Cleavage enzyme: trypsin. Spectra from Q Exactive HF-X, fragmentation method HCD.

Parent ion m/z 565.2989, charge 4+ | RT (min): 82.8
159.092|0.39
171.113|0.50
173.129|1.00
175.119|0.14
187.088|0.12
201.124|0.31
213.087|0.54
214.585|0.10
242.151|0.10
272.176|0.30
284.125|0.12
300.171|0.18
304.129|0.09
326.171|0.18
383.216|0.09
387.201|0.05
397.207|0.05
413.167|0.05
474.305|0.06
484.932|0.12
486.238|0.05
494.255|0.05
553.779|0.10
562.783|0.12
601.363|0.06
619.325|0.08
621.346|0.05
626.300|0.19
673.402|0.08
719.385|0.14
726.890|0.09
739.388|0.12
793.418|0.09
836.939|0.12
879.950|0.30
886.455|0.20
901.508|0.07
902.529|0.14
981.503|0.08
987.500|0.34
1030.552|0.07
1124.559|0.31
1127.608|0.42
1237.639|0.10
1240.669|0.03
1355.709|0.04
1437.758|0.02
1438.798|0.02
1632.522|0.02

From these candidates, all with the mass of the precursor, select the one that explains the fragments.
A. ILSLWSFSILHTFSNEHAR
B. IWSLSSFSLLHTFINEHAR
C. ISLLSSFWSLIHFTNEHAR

B = IWSLSSFSLLHTFINEHAR. b and y ions matched: 3 for A, 16 for B and 9 for C.

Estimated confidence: very high
Identified fragments: 159.092 imm W | 173.129 internal-SL-CO | 175.119 y1 | 201.124 internal-SL | 272.176 a2 | 300.171 b2 | 383.216 y3 | 387.201 b3 | 494.255 y8^2+ | 553.779 y9-H2O^2+ | 562.783 y9^2+ | 619.325 y10^2+ | 626.300 y5 | 719.385 y12^2+ | 739.388 y6 | 879.950 y15^2+ | 886.455 y7 | 987.500 y8 | 1124.559 y9 | 1237.639 y10 | 1437.758 y12
Probably mixed in: GLAPDLPEDLYHLIK (3+), giving 171.113 b2 | 242.151 b3 | 673.402 y5 | 901.508 y7 | 1030.552 y8 | 1127.608 y9